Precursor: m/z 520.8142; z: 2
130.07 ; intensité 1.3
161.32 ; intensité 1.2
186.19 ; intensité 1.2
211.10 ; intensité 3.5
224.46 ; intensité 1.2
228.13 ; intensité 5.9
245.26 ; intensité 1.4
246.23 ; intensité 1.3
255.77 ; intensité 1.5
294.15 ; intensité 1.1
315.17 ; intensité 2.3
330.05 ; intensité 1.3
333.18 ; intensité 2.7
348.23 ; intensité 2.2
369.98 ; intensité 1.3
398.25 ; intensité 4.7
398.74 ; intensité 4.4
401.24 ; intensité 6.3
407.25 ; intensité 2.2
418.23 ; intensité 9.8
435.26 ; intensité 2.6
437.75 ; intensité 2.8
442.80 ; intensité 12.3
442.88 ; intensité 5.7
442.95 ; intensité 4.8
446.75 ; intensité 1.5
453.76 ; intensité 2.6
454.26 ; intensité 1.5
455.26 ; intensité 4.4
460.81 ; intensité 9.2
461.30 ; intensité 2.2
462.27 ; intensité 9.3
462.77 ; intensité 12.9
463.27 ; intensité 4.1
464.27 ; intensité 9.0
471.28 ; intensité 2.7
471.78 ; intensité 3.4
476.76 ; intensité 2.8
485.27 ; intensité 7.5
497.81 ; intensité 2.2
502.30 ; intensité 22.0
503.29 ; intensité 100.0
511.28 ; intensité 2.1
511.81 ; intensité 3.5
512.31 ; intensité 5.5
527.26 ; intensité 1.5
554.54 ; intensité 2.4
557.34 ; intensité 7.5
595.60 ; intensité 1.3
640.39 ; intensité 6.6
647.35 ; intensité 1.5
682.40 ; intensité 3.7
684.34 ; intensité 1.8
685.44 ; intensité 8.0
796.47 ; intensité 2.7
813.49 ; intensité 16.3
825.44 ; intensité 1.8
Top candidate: VQQKRPTAL
Reliability: 0.99
Chemical formula: C45H81N15O13
Monoisotopic mass: 1039.6138 Da
Matched intensity: 31%
Bond coverage: 6 of 8
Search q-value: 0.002
Measured neutral mass: 1039.614 Da
Labelled peaks:
mz,ion
401.24,y4
557.34,y5
685.44,y6
813.49,y7
407.25,y7++
471.28,y8++
228.13,b2
640.39,b5
455.26,b8++
796.47,y7-NH3
398.25,y7-H2O++
398.74,y7-NH3++
462.27,y8-H2O++
462.77,y8-NH3++
211.10,b2-NH3
446.75,b8-NH3++
511.81,p-H2O++
512.31,p-NH3++

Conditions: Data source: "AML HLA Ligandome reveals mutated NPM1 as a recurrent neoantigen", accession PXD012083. Sample from Homo sapiens. Experimental condition: material: peripheral blood mononuclear cells; clinical group: acute myeloid leukemia; extract: HLA-bound peptides (immunoprecipitation). The peptides were not produced by a protease digestion step. Fragment ions were generated by CID.